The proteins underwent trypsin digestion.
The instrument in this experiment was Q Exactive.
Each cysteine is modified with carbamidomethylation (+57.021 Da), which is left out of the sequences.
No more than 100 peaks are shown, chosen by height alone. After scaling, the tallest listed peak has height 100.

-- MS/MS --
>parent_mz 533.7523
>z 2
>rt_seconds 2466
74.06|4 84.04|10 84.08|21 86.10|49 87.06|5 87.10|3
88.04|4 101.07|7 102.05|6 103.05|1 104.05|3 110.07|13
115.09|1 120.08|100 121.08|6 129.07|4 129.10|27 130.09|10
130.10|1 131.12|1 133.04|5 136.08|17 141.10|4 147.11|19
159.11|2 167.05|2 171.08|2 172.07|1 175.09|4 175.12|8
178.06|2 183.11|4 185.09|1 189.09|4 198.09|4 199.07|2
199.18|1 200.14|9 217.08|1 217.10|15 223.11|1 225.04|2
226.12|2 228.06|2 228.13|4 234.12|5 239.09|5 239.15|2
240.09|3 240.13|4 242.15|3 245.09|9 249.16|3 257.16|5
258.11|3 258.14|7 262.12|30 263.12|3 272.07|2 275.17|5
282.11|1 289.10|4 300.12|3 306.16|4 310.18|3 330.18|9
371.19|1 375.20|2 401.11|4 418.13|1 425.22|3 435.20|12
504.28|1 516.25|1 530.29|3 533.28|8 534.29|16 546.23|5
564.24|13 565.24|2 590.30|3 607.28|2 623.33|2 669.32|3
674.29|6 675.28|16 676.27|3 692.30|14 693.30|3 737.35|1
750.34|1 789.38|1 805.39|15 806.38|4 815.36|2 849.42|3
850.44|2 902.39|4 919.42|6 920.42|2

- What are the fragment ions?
  immonium E-H2O 84.04
immonium K-NH3 84.08
immonium L/I 86.10
immonium N 87.06
immonium L/I M+1 87.10
immonium Q 101.07
immonium E 102.05
immonium F 120.08
immonium F M+1 121.08
y1-H2O 129.10
y1-NH3 130.09
y1-H2O M+1 130.10
immonium C(cam) 133.04
y1 147.11
int. NI-CO 200.14
int. NI 228.13
a2 234.12
int. QE-H2O 240.09
int. IQ 242.15
b2-NH3 245.09
y2-H2O 257.16
int. QE 258.11
y2-NH3 258.14
b2 262.12
b2 M+1 263.12
y2 275.17
int. CQ 289.10
int. IQE 371.19
b3 375.20
y3 435.20
y4-H2O 546.23
y4 564.24
y4 M+1 565.24
y5-H2O 674.29
y5-NH3 675.28
y5-NH3 M+1 676.27
y5 692.30
y5 M+1 693.30
y6 805.39
y6 M+1 806.38
y7 919.42
y7 M+1 920.42

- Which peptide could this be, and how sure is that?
  FNIQECQK
Confidence in the match: 0.99

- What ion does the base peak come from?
  The signal at m/z 120.08 corresponds to immonium F, namely the immonium ion of phenylalanine.